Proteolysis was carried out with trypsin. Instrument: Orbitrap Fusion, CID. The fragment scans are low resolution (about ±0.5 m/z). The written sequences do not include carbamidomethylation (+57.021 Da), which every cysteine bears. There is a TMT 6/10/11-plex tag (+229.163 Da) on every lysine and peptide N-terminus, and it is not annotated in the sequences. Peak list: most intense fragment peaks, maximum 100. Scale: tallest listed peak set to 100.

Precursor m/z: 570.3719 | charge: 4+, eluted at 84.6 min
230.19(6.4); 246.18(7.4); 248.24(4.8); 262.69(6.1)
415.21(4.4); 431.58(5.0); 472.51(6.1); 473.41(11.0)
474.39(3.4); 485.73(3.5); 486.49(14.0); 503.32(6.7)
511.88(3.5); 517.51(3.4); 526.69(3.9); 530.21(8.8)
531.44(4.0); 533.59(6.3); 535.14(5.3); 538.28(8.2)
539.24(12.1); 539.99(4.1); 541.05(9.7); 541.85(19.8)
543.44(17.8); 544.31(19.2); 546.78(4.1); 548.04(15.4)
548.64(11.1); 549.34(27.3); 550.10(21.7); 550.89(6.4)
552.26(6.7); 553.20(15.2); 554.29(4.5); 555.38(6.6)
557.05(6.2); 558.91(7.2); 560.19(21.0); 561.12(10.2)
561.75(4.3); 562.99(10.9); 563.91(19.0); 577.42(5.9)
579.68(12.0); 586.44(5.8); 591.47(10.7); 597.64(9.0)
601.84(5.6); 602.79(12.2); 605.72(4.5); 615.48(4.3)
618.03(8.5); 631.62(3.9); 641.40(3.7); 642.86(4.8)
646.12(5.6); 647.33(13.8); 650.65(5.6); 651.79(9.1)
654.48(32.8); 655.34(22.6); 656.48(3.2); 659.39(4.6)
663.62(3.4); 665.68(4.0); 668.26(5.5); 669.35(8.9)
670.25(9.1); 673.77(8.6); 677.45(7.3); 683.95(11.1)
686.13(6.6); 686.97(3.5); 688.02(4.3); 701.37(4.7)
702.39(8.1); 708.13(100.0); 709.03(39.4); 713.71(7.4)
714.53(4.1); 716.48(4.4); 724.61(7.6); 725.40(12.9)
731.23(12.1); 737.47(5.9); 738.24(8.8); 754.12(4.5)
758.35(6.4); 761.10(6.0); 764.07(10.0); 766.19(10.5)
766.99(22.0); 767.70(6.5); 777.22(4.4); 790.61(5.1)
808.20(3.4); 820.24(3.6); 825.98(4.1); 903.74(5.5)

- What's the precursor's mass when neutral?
  In daltons, 2277.458, from (m/z − 1.00728) × 4.

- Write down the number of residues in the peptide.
  13 residues.

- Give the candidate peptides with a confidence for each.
  SPEAKPLPGKLPK
Conf.: probable, 95%

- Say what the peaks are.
  654.48 y8 2+; 549.34 y6 2+; 543.44 b3; 486.49 b5 2+; 579.68 y10 3+; 473.41 y2; 591.47 b7 2+; 586.44 y3; 474.39 y2 isotope

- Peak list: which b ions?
  b3, b5 and b7.